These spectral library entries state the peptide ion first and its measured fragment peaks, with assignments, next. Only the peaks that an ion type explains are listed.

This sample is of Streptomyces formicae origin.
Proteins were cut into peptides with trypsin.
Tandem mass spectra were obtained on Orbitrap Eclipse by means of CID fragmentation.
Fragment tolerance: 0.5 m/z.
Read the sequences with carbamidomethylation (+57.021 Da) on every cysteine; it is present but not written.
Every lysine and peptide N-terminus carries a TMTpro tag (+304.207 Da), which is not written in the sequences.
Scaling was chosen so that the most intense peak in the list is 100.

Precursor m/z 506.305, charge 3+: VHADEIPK
274.61	15	y2(2+)
364.27	7	b4(2+)
428.77	33	b5(2+)
451.48	4	y1
476.30	4	b6-H2O(2+)
485.28	100	b6(2+)
488.80	6	y6(2+)
548.42	83	y2
661.49	3	y3
856.45	5	b5
969.48	5	b6
Match confidence: very high

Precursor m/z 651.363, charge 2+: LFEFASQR
390.31	25	a1
418.29	73	b1
565.37	32	b2
608.27	89	y5
642.36	85	precursor-H2O(2+)
694.40	99	b3
737.40	20	y6
841.43	24	b4
884.41	100	y7
885.35	19	y7 13C
912.44	63	b5
999.54	31	b6
1109.58	14	b7-H2O
1127.58	33	b7
Match confidence: very high

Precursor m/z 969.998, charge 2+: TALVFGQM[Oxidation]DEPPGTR
477.24	9	b2
527.22	100	y5
528.26	11	y5 13C
590.35	23	b3
638.35	8	y6-H2O
656.31	54	y6
689.49	42	b4
836.51	24	b5
1103.49	22	y10
1250.54	45	y11
1251.44	8	y11 13C
1283.63	65	b9
1284.76	8	b9 13C
1412.68	89	b10
1413.66	17	b10 13C
1533.67	13	y14
Match confidence: very high

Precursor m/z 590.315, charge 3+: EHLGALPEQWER
286.13	11	b2(2+) or y2-H2O
342.67	13	b3(2+)
371.19	25	b4(2+)
406.72	100	b5(2+)
422.70	28	y6(2+)
434.22	11	b1
463.28	89	b6(2+)
571.28	25	b2
572.31	11	b2 13C
844.34	100	y6
925.57	10	b6
1085.48	9	y9
Match confidence: very high